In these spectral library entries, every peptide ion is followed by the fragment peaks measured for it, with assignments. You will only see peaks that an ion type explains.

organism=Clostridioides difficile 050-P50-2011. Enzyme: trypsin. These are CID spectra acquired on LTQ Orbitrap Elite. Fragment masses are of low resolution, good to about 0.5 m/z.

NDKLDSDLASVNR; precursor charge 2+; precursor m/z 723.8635
471.32(0.165) "b(4)"
475.32(0.235) "y(4)"
546.30(0.164) "y(5)"
558.33(0.114) "a(5)"
609.67(0.730) "y(11)++"
659.49(0.272) "y(6)"
660.41(0.131) "y(6) iso1"
714.66(0.635) "p-H2O++"
788.42(0.120) "b(7)"
861.60(0.342) "y(8)"
862.52(0.155) "y(8) iso1"
972.56(0.119) "b(9)"
976.54(1.000) "y(9)"
977.62(0.485) "y(9) iso1"
1089.59(0.425) "y(10)"
1090.69(0.213) "y(10) iso1"
Certainty: 99%

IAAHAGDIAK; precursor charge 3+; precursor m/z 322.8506
185.11(0.073) "b(2)"
391.86(0.393) "y(8)++"
418.28(0.114) "y(9)-H2O++"
427.42(1.000) "y(9)++"
574.42(0.025) "y(6)"
Certainty: 98%

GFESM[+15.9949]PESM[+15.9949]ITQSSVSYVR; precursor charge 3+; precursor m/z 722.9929
437.33(0.098) "y(3)"
524.29(0.358) "y(4)"
525.31(0.074) "y(4) iso1"
550.28(0.160) "b(5)-H2O"
568.21(0.313) "b(5)"
569.21(0.080) "b(5) iso1"
622.01(0.099) "b(11)++"
623.36(0.336) "y(5)"
624.51(0.081) "y(5) iso1"
676.77(0.097) "b(12)-H2O++"
710.71(0.305) "y(6)"
764.06(0.183) "b(14)-H2O++"
791.63(0.207) "y(14)-H2O++"
794.52(0.079) "b(7)"
797.51(0.165) "y(7)"
798.46(0.077) "y(7) iso1"
800.65(1.000) "y(14)++"
813.59(0.405) "b(15)-H2O++"
866.15(0.123) "b(16)++"
925.57(0.097) "y(8)"
926.70(0.060) "y(8) iso1"
1028.48(0.036) "b(9)"
1141.58(0.035) "b(10)"
1142.52(0.028) "b(10) iso1"
Certainty: 99%

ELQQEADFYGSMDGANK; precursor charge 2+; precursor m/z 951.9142
389.24(0.094) "y(4)"
481.24(0.201) "b(4)-H2O"
610.37(0.198) "b(5)-H2O"
635.35(0.119) "y(6)"
682.45(0.115) "b(6)-NH3"
699.35(0.123) "b(6)"
722.39(0.124) "y(7)"
779.44(1.000) "y(8)"
780.47(0.454) "y(8) iso1"
796.36(0.202) "b(7)-H2O"
814.29(0.219) "b(7)"
815.27(0.100) "b(7) iso1"
830.92(0.204) "y(15)++"
942.62(0.465) "y(9)"
943.48(0.189) "y(9) iso1"
1089.62(0.350) "y(10)"
1090.68(0.193) "y(10) iso1"
1107.51(0.155) "b(9)-NH3"
1108.62(0.070) "b(9)-NH3 iso1"
1124.66(0.391) "b(9)"
1125.68(0.147) "b(9) iso1"
1204.60(0.726) "y(11)"
1205.57(0.099) "y(11) iso1"
1268.47(0.080) "b(11)"
1275.65(0.327) "y(12)"
1404.76(0.409) "y(13)"
1405.68(0.125) "y(13) iso1"
1553.63(0.080) "b(14)-H2O"
Certainty: 99%

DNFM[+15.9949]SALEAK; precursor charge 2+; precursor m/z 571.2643
218.23(0.122) "y(2)"
230.13(0.136) "b(2)"
329.25(0.112) "y(3)-H2O"
347.24(0.316) "y(3)"
377.21(0.133) "b(3)"
456.74(0.396) "y(8)++"
460.26(0.215) "y(4)"
507.24(0.105) "b(4)-NH3"
562.10(1.000) "p-H2O++"
618.49(0.319) "y(6)"
765.46(0.447) "y(7)"
766.55(0.096) "y(7) iso1"
912.53(0.252) "y(8)"
913.56(0.116) "y(8) iso1"
Certainty: 99%

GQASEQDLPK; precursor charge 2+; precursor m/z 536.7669
169.06(0.052) "b(2)-NH3"
186.07(0.195) "b(2)"
244.13(0.325) "y(2)"
257.18(0.191) "b(3)"
327.15(0.034) "b(4)-NH3"
344.26(0.029) "b(4)"
357.34(0.073) "y(3)"
444.42(0.122) "y(8)++"
456.19(0.030) "b(5)-NH3"
472.37(0.075) "y(4)"
528.05(1.000) "p-H2O++"
600.45(0.107) "y(5)"
698.37(0.031) "b(7)-H2O"
716.42(0.068) "b(7)"
729.34(0.108) "y(6)"
730.47(0.047) "y(6) iso1"
811.41(0.115) "b(8)-H2O"
816.44(0.572) "y(7)"
817.43(0.158) "y(7) iso1"
829.41(0.411) "b(8)"
830.49(0.156) "b(8) iso1"
887.49(0.846) "y(8)"
888.50(0.279) "y(8) iso1"
Certainty: 99%